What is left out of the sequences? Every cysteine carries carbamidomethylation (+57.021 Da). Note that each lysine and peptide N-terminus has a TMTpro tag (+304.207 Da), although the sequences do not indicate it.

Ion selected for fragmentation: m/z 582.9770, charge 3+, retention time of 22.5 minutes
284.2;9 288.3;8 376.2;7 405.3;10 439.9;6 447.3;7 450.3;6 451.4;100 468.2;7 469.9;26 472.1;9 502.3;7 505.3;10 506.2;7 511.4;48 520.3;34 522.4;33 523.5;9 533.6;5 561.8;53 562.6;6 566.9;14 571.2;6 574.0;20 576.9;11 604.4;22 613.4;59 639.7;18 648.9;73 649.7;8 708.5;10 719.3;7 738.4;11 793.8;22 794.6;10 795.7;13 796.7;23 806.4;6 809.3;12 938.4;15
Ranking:
- SMSQAETEGAK (99%)
Precursor mass error: -1.3 ppm | Matched intensity: 52% | Bonds covered: 4 of 10 | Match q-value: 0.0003 | Protein match: GRIP and coiled-coil domain-containing protein 2 (GCC2, Q8IWJ2) | Residues: 1338-1348
Fragment ions:
451.4: y1
522.4: y2
708.5: y4
738.4: b4
520.3: b7^2
648.9: b10^2
511.4: b7-H2O^2
639.7: b10-H2O^2
405.3: y5^2 or b5^2
469.9: y6^2 or b6^2
809.3: b5 or y5
938.4: b6 or y6
523.5: y2 isotope

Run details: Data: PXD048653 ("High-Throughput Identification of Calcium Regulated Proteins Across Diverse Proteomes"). Source organism: Homo sapiens. Sample conditions: strain: HEK293T; material: cell lysate, soluble fraction after heating; treatment: thermal gradient 42-62 °C (PISA); fraction: 2. The proteins were cleaved with trypsin. Fragmentation was carried out by CID, with Orbitrap Eclipse as the instrument. Expect fragment mass errors of up to 0.5 m/z.